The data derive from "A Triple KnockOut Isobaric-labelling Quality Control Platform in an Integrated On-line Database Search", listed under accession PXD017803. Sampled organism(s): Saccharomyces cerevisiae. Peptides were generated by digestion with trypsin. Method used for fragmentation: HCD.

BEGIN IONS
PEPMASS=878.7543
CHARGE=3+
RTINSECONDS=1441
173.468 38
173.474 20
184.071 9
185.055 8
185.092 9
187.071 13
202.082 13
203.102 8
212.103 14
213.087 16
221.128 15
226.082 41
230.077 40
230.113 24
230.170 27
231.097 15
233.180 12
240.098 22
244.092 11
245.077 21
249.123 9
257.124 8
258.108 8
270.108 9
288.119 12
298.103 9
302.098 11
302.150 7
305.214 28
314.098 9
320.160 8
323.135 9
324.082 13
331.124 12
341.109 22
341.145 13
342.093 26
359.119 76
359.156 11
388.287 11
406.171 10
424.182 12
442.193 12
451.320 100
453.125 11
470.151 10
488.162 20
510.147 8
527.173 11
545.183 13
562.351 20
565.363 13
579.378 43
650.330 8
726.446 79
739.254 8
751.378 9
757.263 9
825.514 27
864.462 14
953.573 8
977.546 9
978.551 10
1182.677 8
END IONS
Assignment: [Acetyl]-SNDEGETFATEQTTQQVFQK[iTRAQ8plex]
Probability correct: 99%
Elemental formula: C105[13C]7H172N29[15N]O43; Error: +0.4 ppm; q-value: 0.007; Species: Saccharomyces cerevisiae; Neutral mass: 2633.241 Da
Ions assigned: y1 at 451.320 | y2 at 579.378 | y3 at 726.446 | y4 at 825.514 | y5 at 953.573 | y7 at 1182.677 | b2 at 244.092 | b3 at 359.119 | b4 at 488.162 | b5 at 545.183 | y2-17 at 562.351 | b2-18 at 226.082 | b3-18 at 341.109 | b3-17 at 342.093 | b4-18 at 470.151 | b5-18 at 527.173 | b7-18 at 757.263 | a3 at 331.124 | internal TT-18 at 185.092 | internal EG at 187.071 | internal ND-28 at 202.082 | internal TT at 203.102 | internal QT-18 at 212.103 | internal ET-18 at 213.087 | internal TF-28 at 221.128 | internal ND at 230.077 | internal QT at 230.113 | internal ET at 231.097 | internal EQ-18 at 240.098 | internal DE at 245.077 | internal TF at 249.123 | internal QQ at 257.124 | internal EQ at 258.108 | internal GET-18 at 270.108 | internal GET at 288.119 | internal DEG at 302.098 | internal TFA-18 at 302.150 | internal TFA at 320.160 | internal TEQ-18 at 341.145 | internal TEQ at 359.156 | intact tag at 305.214